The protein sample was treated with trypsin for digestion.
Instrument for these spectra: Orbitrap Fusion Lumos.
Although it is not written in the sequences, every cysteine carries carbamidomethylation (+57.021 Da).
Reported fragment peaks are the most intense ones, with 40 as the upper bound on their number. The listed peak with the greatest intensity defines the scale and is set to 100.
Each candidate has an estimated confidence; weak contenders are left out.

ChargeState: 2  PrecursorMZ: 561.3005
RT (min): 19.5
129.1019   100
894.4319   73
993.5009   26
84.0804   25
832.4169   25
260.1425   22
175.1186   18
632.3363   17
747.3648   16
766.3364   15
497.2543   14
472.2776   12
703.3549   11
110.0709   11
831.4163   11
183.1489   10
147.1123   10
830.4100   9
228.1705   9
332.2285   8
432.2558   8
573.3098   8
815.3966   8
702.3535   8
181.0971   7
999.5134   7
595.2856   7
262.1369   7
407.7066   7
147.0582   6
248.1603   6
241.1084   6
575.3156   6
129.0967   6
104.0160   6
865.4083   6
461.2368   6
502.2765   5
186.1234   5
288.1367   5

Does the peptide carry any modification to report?
No modification to report.

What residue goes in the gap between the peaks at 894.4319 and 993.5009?
A difference of 99.0690 is observed; it matches valine (V), residue mass 99.0684.

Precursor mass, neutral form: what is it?
It is 1120.586 Da, since (m/z − 1.00728) × 2 gives that value.

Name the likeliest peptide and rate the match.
{"KVFDAEERK": "very strong"}

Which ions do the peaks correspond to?
* 147.1123 = y1
* 432.2558 = y3
* 632.3363 = y5
* 747.3648 = y6
* 894.4319 = y7
* 993.5009 = y8
* 497.2543 = y8 2+
* 228.1705 = b2
* 129.1019 = y1-H2O
* 84.0804 = immonium K-NH3

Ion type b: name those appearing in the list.
b2.